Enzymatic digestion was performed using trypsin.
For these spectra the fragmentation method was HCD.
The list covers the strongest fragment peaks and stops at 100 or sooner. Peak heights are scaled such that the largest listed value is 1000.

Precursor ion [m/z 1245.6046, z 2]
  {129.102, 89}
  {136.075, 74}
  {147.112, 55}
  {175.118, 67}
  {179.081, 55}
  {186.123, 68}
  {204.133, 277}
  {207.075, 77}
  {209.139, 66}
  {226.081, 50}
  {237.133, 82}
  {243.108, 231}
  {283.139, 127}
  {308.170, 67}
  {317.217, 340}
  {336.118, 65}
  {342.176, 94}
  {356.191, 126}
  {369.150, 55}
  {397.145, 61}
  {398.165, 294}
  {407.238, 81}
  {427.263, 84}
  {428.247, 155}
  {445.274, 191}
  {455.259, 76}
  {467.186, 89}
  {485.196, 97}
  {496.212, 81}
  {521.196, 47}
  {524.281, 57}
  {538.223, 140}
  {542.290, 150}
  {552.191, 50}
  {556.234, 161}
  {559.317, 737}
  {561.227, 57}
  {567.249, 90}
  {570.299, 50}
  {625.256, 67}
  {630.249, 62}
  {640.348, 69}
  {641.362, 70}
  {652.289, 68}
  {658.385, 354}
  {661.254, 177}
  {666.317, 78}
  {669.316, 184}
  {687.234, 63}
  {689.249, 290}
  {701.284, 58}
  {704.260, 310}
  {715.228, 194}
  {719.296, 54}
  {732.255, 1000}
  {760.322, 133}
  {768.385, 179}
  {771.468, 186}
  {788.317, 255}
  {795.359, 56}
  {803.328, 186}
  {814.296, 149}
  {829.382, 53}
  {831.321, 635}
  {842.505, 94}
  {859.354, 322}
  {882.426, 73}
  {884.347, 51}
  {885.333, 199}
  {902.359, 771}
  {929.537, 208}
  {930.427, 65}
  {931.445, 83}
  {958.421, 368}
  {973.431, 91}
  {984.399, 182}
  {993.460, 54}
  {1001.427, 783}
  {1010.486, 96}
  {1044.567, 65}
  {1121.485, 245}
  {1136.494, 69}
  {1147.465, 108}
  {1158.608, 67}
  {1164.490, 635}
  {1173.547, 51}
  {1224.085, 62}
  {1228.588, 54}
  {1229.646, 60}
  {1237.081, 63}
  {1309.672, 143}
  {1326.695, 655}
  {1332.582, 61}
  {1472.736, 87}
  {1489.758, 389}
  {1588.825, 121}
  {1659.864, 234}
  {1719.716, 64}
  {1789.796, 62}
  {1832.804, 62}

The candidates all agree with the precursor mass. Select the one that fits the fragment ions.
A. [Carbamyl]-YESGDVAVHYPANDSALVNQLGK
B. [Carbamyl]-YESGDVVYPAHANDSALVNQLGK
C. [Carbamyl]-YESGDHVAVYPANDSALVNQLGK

Which one? C, [Carbamyl]-YESGDHVAVYPANDSALVNQLGK. Matches among the b and y ions: 21 for A, 17 for B and 26 for C.

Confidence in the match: very high, 99%
Annotated peaks: 732.255 -> b6 | 1001.427 -> b9 | 902.359 -> b8 | 559.317 -> y5 | 1326.695 -> y13 | 831.321 -> b7 | 1164.490 -> b10 | 1489.758 -> y14 | 658.385 -> y6 | 317.217 -> y3 | 704.260 -> a6 | 398.165 -> internal PAND | 204.133 -> y2 | 1659.864 -> y16 | 243.108 -> internal NQ | 929.537 -> y9 | 445.274 -> y4 | 771.468 -> y7 | 803.328 -> a7 | 556.234 -> internal PANDSA | 428.247 -> y4-17 | 542.290 -> y5-17 | 1309.672 -> y13-17 | 283.139 -> internal PAN | 356.191 -> internal NQL | 1588.825 -> y15 | 485.196 -> internal PANDS | 342.176 -> internal VNQ | 842.505 -> y8 | 973.431 -> a9 | 129.102 -> y1-18 | 1472.736 -> y14-17 | 427.263 -> y4-18 | 237.133 -> internal HV | 407.238 -> internal HVAV | 207.075 -> b1 | 455.259 -> internal LVNQ | 136.075 -> imm Y | 641.362 -> y6-17 | 1136.494 -> a10 | 186.123 -> y2-18 | 1158.608 -> y11 | 308.170 -> internal HVA | 209.139 -> internal HV-28 | 336.118 -> b2 | 1044.567 -> y10 | 1719.716 -> b16 | 1237.081 -> precursor-17^2 | 1832.804 -> b17 | 397.145 -> internal SGDH | 1332.582 -> b12 | 1229.646 -> y12 | 179.081 -> a1 | 147.112 -> y1 | 884.347 -> b8-18